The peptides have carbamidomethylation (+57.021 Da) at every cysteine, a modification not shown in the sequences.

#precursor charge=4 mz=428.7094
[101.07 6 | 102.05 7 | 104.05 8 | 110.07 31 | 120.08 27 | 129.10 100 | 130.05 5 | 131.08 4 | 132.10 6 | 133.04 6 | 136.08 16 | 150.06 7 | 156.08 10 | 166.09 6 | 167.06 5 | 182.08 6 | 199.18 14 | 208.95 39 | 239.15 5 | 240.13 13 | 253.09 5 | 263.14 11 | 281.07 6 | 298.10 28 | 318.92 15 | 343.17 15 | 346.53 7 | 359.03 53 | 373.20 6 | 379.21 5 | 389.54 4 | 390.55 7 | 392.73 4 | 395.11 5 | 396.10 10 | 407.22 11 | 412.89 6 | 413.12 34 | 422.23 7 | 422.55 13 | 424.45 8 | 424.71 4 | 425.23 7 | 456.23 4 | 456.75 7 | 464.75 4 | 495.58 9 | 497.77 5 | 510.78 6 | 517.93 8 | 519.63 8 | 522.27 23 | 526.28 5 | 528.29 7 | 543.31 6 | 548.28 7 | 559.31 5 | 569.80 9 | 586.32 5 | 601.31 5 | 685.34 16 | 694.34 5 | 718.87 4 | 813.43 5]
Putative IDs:
1) CHDQKMVKHREPF, 99%
PTMs: only the fixed ones; Molecular formula: C73H114N24O20S2; Intensity explained: 37%; Bond coverage: 11 of 12; From protein: Leucine--tRNA ligase, mitochondrial (LARS2, Q15031); Location: 578-590; Protein's organism: Homo sapiens; Residues whose order the peaks leave open: R10-E11
Fragment ions:
413.12  b3
110.07  Imm-H
298.10  b2
120.08  Imm-F
522.27  y8^2
685.34  y5
343.17  y5^2
263.14  y2
407.22  y6^2
517.93  y12^3
104.05  Imm-M
424.45  prec-17^4
548.28  y4
102.05  Imm-E
456.75  y7^2
166.09  y1
133.04  a1
101.07  Imm-Q
395.11  b3-18
586.32  y9^2
813.43  y6

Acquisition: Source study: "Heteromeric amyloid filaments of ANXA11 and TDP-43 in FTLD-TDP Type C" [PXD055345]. The sample derives from Homo sapiens. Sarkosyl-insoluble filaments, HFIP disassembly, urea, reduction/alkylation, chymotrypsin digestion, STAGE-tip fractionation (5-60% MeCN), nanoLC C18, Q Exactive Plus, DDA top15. Experimental condition: material: prefrontal cortex, sarkosyl-insoluble filament extract; clinical group: FTLD-TDP type C; extract: sarkosyl-insoluble, chymotrypsin digest; fraction: 3. Digestion enzyme: chymotrypsin. Instrument used: Q Exactive Plus. Fragmentation used: HCD.